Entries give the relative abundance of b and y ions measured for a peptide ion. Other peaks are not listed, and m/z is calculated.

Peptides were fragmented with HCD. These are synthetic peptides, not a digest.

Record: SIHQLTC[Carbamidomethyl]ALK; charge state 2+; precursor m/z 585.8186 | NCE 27
1. '147.113','7' = y1
2. '201.123','2' = b2
3. '260.197','3' = y2
4. '331.234','2' = y3
5. '338.182','14' = b3
6. '456.224','1' = b8^2
7. '466.241','7' = b4
8. '485.761','100' = y8^2
9. '491.265','3' = y4
10. '542.303','3' = y9^2
11. '579.325','4' = b5
12. '592.312','8' = y5
13. '680.373','1' = b6
14. '705.396','12' = y6
15. '833.455','19' = y7
16. '911.440','4' = b8
17. '970.514','8' = y8
18. '1024.524','3' = b9

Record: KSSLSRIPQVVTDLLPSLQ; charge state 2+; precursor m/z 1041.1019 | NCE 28
1. '147.076','3' = y1
2. '347.193','2' = y3
3. '444.245','100' = y4
4. '557.329','10' = y5
5. '659.383','2' = b6
6. '670.413','2' = y6
7. '706.399','9' = b13^2
8. '762.941','19' = b14^2
9. '772.468','10' = b7
10. '819.483','43' = b15^2
11. '868.009','5' = b16^2
12. '886.488','2' = y8
13. '911.525','10' = b17^2
14. '968.067','20' = b18^2
15. '997.579','1' = b9
16. '1096.647','4' = b10
17. '1195.716','5' = b11
18. '1296.763','1' = b12
19. '1309.736','2' = y12
20. '1411.790','3' = b13
21. '1524.874','1' = b14
22. '1637.958','2' = b15

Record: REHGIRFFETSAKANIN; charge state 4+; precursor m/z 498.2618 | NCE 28
1. '133.061','100' = y1
2. '212.109','6' = b3^2
3. '240.619','2' = b4^2
4. '246.145','5' = y2
5. '286.151','3' = b2
6. '297.161','3' = b5^2
7. '348.523','3' = b8^3
8. '375.212','3' = b6^2
9. '391.537','34' = b9^3
10. '423.210','2' = b3
11. '425.219','12' = b10^3
12. '448.746','3' = b7^2
13. '474.243','1' = y9^2
14. '480.231','3' = b4
15. '522.280','12' = b8^2
16. '523.279','2' = y14^3
17. '544.286','13' = b14^3
18. '559.320','8' = y5
19. '582.301','82' = b15^3
20. '586.802','70' = b9^2
21. '593.315','3' = b5
22. '619.995','42' = b16^3
23. '630.357','11' = y6
24. '637.325','21' = b10^2
25. '680.841','15' = b11^2
26. '716.360','64' = b12^2
27. '717.389','20' = y7
28. '780.408','14' = b13^2
29. '784.415','2' = y14^2
30. '815.926','7' = b14^2
31. '818.437','3' = y8
32. '872.948','3' = b15^2

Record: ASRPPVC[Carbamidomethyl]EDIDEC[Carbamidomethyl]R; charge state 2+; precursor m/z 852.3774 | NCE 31
1. '159.076','3' = b2
2. '175.119','22' = y1
3. '315.178','81' = b3
4. '335.150','59' = y2
5. '412.230','2' = b4
6. '464.192','100' = y3
7. '506.729','3' = b9^2
8. '563.271','1' = b10^2
9. '579.219','5' = y4
10. '608.352','6' = b6
11. '620.785','2' = b11^2
12. '646.766','7' = y10^2
13. '685.306','2' = b12^2
14. '692.303','60' = y5
15. '695.292','66' = y11^2
16. '765.322','8' = b13^2
17. '768.382','4' = b7
18. '773.343','4' = y12^2
19. '816.859','2' = y13^2
20. '897.425','8' = b8
21. '936.373','5' = y7
22. '1012.452','65' = b9
23. '1096.403','12' = y8
24. '1125.536','7' = b10
25. '1195.472','5' = y9
26. '1240.563','66' = b11
27. '1292.525','12' = y10
28. '1369.605','23' = b12
29. '1389.577','61' = y11
30. '1529.636','4' = b13

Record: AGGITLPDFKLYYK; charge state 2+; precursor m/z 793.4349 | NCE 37
1. '129.066','18' = b2
2. '147.113','34' = y1
3. '186.087','51' = b3
4. '299.171','16' = b4
5. '310.176','44' = y2
6. '400.219','35' = b5
7. '473.239','42' = y3
8. '513.303','8' = b6
9. '537.287','25' = y8^2
10. '586.324','46' = y4
11. '714.419','37' = y5
12. '861.487','35' = y6
13. '976.514','14' = y7
14. '1073.567','100' = y8
15. '1113.630','2' = b11
16. '1186.651','13' = y9
17. '1287.698','17' = y10

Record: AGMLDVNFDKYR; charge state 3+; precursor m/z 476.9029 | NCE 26
1. '129.066','7' = b2
2. '175.119','2' = y1
3. '260.106','8' = b3
4. '338.182','3' = y2
5. '364.690','1' = y5^2
6. '421.711','9' = y6^2
7. '466.277','7' = y3
8. '471.246','25' = y7^2
9. '528.759','63' = y8^2
10. '581.304','7' = y4
11. '585.301','100' = y9^2
12. '650.821','29' = y10^2
13. '679.332','56' = y11^2
14. '728.373','9' = y5
15. '842.416','19' = y6
16. '941.484','6' = y7
17. '1056.511','9' = y8
18. '1169.595','2' = y9

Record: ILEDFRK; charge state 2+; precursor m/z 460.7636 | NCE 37
1. '147.113','24' = y1
2. '227.175','12' = b2
3. '303.214','7' = y2
4. '347.680','5' = y5^2
5. '404.222','6' = y6^2
6. '450.282','100' = y3
7. '565.309','28' = y4
8. '694.352','65' = y5
9. '807.436','50' = y6

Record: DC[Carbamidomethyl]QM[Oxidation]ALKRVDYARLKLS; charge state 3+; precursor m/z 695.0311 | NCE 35
1. '106.050','15' = y1
2. '219.134','14' = y2
3. '276.065','91' = b2
4. '347.229','7' = y3
5. '404.123','34' = b3
6. '425.761','11' = y7^2
7. '510.242','5' = b8^2
8. '551.159','11' = b4
9. '559.776','6' = b9^2
10. '610.859','39' = y10^2
11. '617.289','13' = b10^2
12. '622.196','6' = b5
13. '674.907','49' = y11^2
14. '687.451','7' = y6
15. '731.449','52' = y12^2
16. '766.967','100' = y13^2
17. '812.390','6' = b13^2
18. '840.485','40' = y14^2
19. '850.515','47' = y7
20. '904.514','31' = y15^2
21. '932.980','6' = b15^2
22. '965.541','10' = y8
23. '989.522','5' = b16^2
24. '1064.610','9' = y9

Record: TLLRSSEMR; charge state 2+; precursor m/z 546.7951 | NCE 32
1. '175.119','42' = y1
2. '215.139','24' = b2
3. '306.159','100' = y2
4. '328.223','2' = b3
5. '383.187','3' = y6^2
6. '435.202','2' = y3
7. '439.729','5' = y7^2
8. '484.324','6' = b4
9. '496.271','3' = y8^2
10. '522.234','4' = y4
11. '609.266','25' = y5
12. '658.388','4' = b6
13. '787.431','84' = b7
14. '918.471','14' = b8

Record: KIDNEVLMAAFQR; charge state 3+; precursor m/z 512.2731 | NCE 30
1. '175.119','10' = y1
2. '225.627','3' = y3^2
3. '242.186','1' = b2
4. '261.145','3' = y4^2
5. '296.664','4' = y5^2
6. '300.653','3' = b5^2
7. '303.178','10' = y2
8. '350.187','7' = b6^2
9. '357.213','2' = b3
10. '362.184','8' = y6^2
11. '406.729','5' = b7^2
12. '418.726','2' = y7^2
13. '450.246','43' = y3
14. '471.256','2' = b4
15. '507.768','2' = b9^2
16. '521.283','65' = y4
17. '592.320','100' = y5
18. '600.299','44' = b5
19. '699.367','53' = b6
20. '723.361','65' = y6
21. '812.451','57' = b7
22. '836.445','24' = y7
23. '943.492','13' = b8
24. '1014.529','3' = b9
25. '1085.566','1' = b10

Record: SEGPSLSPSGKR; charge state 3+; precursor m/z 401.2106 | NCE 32
1. '175.119','27' = y1
2. '217.082','43' = b2
3. '224.137','2' = y4^2
4. '272.664','26' = y5^2
5. '274.103','6' = b3
6. '303.214','2' = y2
7. '316.180','17' = y6^2
8. '360.235','9' = y3
9. '372.722','3' = y7^2
10. '416.238','8' = y8^2
11. '447.267','25' = y4
12. '458.188','2' = b5
13. '464.764','11' = y9^2
14. '493.275','10' = y10^2
15. '544.320','100' = y5
16. '631.352','78' = y6
17. '744.436','22' = y7
18. '831.468','34' = y8

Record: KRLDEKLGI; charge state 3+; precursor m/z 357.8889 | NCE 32
1. '132.102','52' = y1
2. '189.123','42' = y2
3. '199.647','1' = b3^2
4. '257.161','2' = b4^2
5. '280.176','12' = y5^2
6. '285.203','5' = b2
7. '302.207','5' = y3
8. '321.682','2' = b5^2
9. '385.730','11' = b6^2
10. '398.287','7' = b3
11. '430.302','17' = y4
12. '442.272','15' = b7^2
13. '470.782','11' = b8^2
14. '472.282','27' = y8^2
15. '513.314','21' = b4
16. '559.345','10' = y5
17. '642.357','100' = b5
18. '674.372','6' = y6
19. '770.452','17' = b6

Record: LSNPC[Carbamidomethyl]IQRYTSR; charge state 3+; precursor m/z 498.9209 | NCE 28
1. '175.119','1' = y1
2. '201.123','9' = b2
3. '315.166','1' = b3
4. '405.714','2' = y6^2
5. '462.257','3' = y7^2
6. '542.272','6' = y8^2
7. '590.798','100' = y9^2
8. '647.820','75' = y10^2
9. '691.336','82' = y11^2

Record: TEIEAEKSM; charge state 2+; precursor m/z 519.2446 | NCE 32
1. '150.058','6' = y1
2. '231.098','100' = b2
3. '237.090','7' = y2
4. '344.182','8' = b3
5. '365.185','23' = y3
6. '404.199','4' = y7^2
7. '473.224','2' = b4
8. '494.228','10' = y4
9. '544.261','1' = b5
10. '565.265','28' = y5
11. '694.308','28' = y6
12. '807.392','30' = y7
13. '888.431','2' = b8
14. '936.434','2' = y8